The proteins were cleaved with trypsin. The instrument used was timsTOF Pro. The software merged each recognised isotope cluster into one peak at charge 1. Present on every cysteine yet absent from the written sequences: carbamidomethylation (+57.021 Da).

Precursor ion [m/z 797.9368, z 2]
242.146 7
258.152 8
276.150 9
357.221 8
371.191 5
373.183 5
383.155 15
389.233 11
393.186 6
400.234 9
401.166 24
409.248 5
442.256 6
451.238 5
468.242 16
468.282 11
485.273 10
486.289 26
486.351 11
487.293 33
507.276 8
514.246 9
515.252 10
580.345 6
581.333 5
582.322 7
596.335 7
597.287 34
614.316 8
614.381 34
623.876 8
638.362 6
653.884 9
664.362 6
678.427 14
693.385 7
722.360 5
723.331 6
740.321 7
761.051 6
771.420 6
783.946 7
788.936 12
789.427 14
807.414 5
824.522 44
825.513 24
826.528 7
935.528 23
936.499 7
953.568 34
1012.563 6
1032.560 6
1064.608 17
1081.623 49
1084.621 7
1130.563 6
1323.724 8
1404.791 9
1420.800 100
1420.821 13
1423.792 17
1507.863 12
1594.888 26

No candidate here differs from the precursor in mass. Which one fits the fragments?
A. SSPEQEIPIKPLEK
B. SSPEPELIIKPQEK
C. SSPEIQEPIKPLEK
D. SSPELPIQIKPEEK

C fits best.

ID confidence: high
Fragment ions:
- y3+, 389.233
- y4+, 486.289
- y5+, 614.381
- y7+, 824.522
- y8+, 953.568
- y9+, 1081.623
- y12+, 1420.800
- y13+, 1507.863
- b4+, 401.166
- b5+, 514.246
- y4-H2O+, 468.282
- y9-NH3+, 1064.608
- b4-H2O+, 383.155
- p-H2O++, 788.936
- p-NH3++, 789.427
- internal EIQ, 371.191
- internal PEIQ, 468.242
- internal PEIQE, 597.287